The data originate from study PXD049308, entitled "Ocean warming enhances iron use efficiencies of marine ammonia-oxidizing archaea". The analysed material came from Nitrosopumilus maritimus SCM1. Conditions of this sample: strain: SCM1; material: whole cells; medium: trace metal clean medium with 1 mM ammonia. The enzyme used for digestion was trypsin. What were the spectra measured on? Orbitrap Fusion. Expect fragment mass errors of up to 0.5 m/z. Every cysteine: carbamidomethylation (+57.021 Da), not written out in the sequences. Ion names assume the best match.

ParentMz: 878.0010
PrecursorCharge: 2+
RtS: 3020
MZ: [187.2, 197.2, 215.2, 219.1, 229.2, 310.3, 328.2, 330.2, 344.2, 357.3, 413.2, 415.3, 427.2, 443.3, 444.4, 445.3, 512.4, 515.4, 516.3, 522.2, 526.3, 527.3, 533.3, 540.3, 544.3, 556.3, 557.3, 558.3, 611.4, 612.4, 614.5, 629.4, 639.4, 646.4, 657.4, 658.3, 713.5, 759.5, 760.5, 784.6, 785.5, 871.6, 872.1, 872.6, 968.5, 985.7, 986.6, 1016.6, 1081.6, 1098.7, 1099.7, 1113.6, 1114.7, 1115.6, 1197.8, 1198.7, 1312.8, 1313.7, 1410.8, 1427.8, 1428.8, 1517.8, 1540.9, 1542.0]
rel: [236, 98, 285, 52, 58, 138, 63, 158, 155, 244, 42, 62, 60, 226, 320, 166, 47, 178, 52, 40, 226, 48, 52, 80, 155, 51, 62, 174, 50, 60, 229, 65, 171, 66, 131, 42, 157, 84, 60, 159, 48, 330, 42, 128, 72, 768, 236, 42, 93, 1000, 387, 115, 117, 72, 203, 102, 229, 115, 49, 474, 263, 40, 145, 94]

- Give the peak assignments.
  357.3 y3+, 444.4 y4+, 515.4 y5+, 614.5 y6+, 713.5 y7+, 784.6 y8+, 871.6 y9+, 985.7 y10+, 1098.7 y11+, 1197.8 y12+, 1312.8 y13+, 1427.8 y14+, 1540.9 y15+, 215.2 b2+, 328.2 b3+, 443.3 b4+, 558.3 b5+, 657.4 b6+, 968.5 y10-NH3+, 1081.6 y11-NH3+, 1410.8 y14-NH3+, 197.2 b2-H2O+, 310.3 b3-H2O+, 540.3 b5-H2O+, 639.4 b6-H2O+, 187.2 a2+, 415.3 a4+, 629.4 a6+, 1113.6 a11+, 516.3 y5+ iso1, 658.3 b6+ iso1, 785.5 y8+ iso1, 986.6 y10+ iso1, 1099.7 y11+ iso1, 1198.7 y12+ iso1, 1313.7 y13+ iso1, 1428.8 y14+ iso1, 1542.0 y15+ iso1

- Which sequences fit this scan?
  ITIDDVLNSAVVASPLK
Assignment confidence: 0.99
Alternative assignments: none close

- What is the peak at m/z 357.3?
  The ion observed at m/z 357.3 is y3+. It represents the last 3 residues (PLK), charge 1+.

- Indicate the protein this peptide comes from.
  Propanoyl-CoA C-acyltransferase (Nmar_1631, A9A649), residues 189 to 205.

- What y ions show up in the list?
  y3, y4, y5, y6, y7, y8, y9, y10, y11, y12, y13, y14 and y15.